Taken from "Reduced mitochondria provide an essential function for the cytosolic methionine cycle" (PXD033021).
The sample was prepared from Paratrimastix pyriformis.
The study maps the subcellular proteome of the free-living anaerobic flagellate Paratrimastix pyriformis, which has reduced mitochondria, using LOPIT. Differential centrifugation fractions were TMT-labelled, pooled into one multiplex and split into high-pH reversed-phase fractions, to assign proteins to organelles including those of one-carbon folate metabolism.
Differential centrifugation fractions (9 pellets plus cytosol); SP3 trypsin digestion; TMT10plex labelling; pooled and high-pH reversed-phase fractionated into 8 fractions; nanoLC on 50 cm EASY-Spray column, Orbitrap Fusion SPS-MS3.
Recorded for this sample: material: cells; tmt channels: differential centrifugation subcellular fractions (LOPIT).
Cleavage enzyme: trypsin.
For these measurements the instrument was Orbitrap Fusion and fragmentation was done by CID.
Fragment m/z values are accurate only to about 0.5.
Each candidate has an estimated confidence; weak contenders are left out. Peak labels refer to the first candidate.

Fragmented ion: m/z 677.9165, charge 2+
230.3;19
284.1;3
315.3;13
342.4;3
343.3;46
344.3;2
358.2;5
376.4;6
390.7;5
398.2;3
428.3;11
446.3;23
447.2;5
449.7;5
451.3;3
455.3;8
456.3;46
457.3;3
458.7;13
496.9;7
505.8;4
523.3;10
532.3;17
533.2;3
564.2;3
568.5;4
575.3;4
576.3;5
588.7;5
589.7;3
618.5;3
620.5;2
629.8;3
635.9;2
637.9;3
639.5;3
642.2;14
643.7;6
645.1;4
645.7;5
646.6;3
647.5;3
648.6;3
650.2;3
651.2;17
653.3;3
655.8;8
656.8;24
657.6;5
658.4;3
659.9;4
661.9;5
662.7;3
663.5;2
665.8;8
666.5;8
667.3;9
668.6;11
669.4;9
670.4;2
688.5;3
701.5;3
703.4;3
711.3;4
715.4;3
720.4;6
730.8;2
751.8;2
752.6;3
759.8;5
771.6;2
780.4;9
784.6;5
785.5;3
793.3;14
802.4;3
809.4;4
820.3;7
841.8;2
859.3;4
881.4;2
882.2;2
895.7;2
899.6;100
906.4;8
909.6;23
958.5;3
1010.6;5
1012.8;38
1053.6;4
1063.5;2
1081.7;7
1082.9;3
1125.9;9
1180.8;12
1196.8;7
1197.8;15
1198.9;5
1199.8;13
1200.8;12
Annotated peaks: 315.3 (a1), 343.3 (b1), 428.3 (a2 or y4-H2O), 446.3 (y4), 447.2 (y4 isotope), 456.3 (b2), 457.3 (b2 isotope), 575.3 (y5), 639.5 (a4), 667.3 (b4), 688.5 (y6), 780.4 (b5), 784.6 (y7-H2O), 899.6 (y8), 909.6 (b6), 1010.6 (b7), 1012.8 (y9), 1081.7 (b8), 1082.9 (b8 isotope), 1180.8 (b9)
Best hit: (+229.16)-LLPNIETAVR (99%)
Mods: a TMT 6/10/11-plex tag on the N-terminus
Calculated mass: 1353.8183 Da
Precursor mass error: +0.1 ppm
Backbone bonds with an ion: 8 of 9
Species: Paratrimastix pyriformis
Neutral mass: 1353.818 Da
Order taken from the database: P3-N4